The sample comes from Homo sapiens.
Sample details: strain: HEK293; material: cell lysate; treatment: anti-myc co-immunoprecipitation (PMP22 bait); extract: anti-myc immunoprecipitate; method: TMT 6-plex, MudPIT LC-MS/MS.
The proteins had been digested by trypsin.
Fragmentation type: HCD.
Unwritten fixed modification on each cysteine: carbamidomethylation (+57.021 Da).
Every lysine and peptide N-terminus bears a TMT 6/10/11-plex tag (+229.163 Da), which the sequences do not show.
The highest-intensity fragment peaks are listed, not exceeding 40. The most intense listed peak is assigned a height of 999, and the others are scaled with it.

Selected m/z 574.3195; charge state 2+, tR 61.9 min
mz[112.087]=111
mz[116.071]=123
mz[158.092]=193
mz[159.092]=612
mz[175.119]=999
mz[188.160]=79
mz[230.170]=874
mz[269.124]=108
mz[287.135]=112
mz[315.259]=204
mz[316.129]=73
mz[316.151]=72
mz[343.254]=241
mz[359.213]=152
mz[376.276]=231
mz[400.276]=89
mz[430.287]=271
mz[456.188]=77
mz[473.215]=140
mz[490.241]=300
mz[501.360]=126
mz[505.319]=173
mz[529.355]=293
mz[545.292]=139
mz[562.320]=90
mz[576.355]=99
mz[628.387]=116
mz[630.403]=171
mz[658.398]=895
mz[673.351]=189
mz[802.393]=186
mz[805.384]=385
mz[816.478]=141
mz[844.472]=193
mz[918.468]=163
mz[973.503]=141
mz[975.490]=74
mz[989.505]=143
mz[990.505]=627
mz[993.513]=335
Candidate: ISVEWER
Confidence: 99%
Precursor mass error: +0.7 ppm
Explained intensity: 66%
Neutral mass: 1146.624 Da
Peptide ends: one end was not made by the enzyme
Order not shown by the fragments: none
Peak identities:
mz[112.087]=111 imm(R-NH3)
mz[116.071]=123 unassigned
mz[158.092]=193 y1-NH3
mz[159.092]=612 imm(W)
mz[175.119]=999 y1
mz[188.160]=79 unassigned
mz[230.170]=874 cleaved tag
mz[269.124]=108 unassigned
mz[287.135]=112 y2-NH3
mz[315.259]=204 a1
mz[316.129]=73 int EW
mz[316.151]=72 int SVE
mz[343.254]=241 b1
mz[359.213]=152 unassigned
mz[376.276]=231 unassigned
mz[400.276]=89 unassigned
mz[430.287]=271 b2
mz[456.188]=77 unassigned
mz[473.215]=140 y3-NH3
mz[490.241]=300 y3
mz[501.360]=126 a3
mz[505.319]=173 unassigned
mz[529.355]=293 b3
mz[545.292]=139 unassigned
mz[562.320]=90 unassigned
mz[576.355]=99 unassigned
mz[628.387]=116 unassigned
mz[630.403]=171 a4
mz[658.398]=895 b4
mz[673.351]=189 unassigned
mz[802.393]=186 unassigned
mz[805.384]=385 y6
mz[816.478]=141 a5
mz[844.472]=193 b5
mz[918.468]=163 unassigned
mz[973.503]=141 unassigned
mz[975.490]=74 unassigned
mz[989.505]=143 unassigned
mz[990.505]=627 unassigned
mz[993.513]=335 unassigned